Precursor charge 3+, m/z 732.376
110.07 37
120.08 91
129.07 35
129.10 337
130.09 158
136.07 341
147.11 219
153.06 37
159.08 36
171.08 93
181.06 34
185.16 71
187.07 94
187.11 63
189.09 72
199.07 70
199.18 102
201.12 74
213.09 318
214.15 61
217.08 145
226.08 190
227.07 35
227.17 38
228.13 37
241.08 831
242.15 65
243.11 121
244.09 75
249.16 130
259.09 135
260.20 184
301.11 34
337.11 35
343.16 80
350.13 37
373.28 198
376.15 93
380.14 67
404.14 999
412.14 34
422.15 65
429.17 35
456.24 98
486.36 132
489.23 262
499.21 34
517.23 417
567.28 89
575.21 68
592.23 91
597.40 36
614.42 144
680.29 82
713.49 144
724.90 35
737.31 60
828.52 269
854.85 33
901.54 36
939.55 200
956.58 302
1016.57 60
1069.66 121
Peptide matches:
#1 (ac)-SEYIYGENQLQDVQILLK: 0.99
Mods: acetylation on the N-terminus
Elemental formula: C99H155N23O33
Organism: Homo sapiens
Observed mass: 2194.106 Da
Order taken from the database: S1-E2, I4-Q9
Matched peaks: 129.10 [y1-H2O]; 130.09 [y1-NH3]; 136.07 [immonium Y]; 147.11 [y1]; 159.08 [int GE-CO]; 187.07 [int GE]; 199.18 [int IL-CO]; 214.15 [int QL-CO]; 226.08 [int EN-H2O]; 227.17 [int IL]; 228.13 [int VQ]; 241.08 [b2-H2O]; 242.15 [int QL]; 243.11 [int NQ]; 244.09 [int EN]; 259.09 [b2]; 260.20 [y2]; 301.11 [int GEN]; 343.16 [int QDV]; 350.13 [int YGE]; 373.28 [y3]; 404.14 [b3-H2O]; 422.15 [b3]; 429.17 [int GENQ]; 456.24 [int LQDV]; 486.36 [y4]; 517.23 [b4-H2O]; 597.40 [y5-NH3]; 614.42 [y5]; 680.29 [b5-H2O]; 713.49 [y6]; 737.31 [b6-H2O]; 828.52 [y7]; 939.55 [y8-NH3]; 956.58 [y8]; 1069.66 [y9]

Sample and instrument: The sample under study is from Homo sapiens. Digestion enzyme: trypsin. Spectra were acquired by HCD fragmentation.